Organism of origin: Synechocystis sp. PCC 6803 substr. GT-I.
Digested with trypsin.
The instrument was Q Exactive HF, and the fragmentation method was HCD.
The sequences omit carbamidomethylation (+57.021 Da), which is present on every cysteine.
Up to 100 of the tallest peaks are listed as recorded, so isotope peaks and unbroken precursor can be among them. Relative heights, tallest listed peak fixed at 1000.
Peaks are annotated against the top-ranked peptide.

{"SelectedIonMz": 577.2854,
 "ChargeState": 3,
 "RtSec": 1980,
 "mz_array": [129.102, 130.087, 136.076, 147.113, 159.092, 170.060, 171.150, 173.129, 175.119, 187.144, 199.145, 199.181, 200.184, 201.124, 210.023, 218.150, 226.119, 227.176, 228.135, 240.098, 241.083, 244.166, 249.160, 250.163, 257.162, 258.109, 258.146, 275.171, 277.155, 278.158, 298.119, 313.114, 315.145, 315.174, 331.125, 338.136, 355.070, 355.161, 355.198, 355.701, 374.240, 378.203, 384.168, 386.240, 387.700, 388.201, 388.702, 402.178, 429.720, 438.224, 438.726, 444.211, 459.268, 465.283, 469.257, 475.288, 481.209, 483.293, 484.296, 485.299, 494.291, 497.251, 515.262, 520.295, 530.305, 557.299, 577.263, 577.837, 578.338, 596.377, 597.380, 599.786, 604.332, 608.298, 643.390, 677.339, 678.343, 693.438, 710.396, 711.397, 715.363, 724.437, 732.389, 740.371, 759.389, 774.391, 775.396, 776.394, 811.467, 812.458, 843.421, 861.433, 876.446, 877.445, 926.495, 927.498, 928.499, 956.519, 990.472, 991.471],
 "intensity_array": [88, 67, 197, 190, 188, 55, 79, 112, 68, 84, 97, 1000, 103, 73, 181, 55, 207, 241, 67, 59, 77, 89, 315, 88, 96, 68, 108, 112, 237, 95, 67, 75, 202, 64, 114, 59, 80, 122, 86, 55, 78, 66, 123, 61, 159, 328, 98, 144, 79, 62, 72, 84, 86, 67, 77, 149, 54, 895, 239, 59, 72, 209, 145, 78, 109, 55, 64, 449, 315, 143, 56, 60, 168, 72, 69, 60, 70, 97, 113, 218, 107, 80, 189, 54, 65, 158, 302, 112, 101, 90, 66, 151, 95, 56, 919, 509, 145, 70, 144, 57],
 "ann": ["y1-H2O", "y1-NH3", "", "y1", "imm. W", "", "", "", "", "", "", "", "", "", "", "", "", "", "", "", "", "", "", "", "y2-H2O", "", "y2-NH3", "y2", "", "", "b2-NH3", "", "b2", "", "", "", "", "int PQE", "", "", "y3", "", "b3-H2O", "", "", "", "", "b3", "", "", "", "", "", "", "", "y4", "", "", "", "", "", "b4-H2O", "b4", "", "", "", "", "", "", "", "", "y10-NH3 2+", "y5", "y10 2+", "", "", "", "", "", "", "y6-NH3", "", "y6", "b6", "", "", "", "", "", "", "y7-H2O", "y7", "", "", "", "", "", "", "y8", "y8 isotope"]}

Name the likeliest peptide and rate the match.
WQSLPQEEQETVQK
Probability correct: 99%

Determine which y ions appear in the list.
y1, y2, y3, y4, y5, y6, y7, y8 and y10.

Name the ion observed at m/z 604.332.
m/z 604.332 corresponds to y5, i.e. the last 5 residues (ETVQK), charge 1+.

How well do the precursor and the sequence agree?
We calculate m/z 577.2846, so the error is +1.4 ppm.

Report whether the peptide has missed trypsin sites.
The peptide contains none.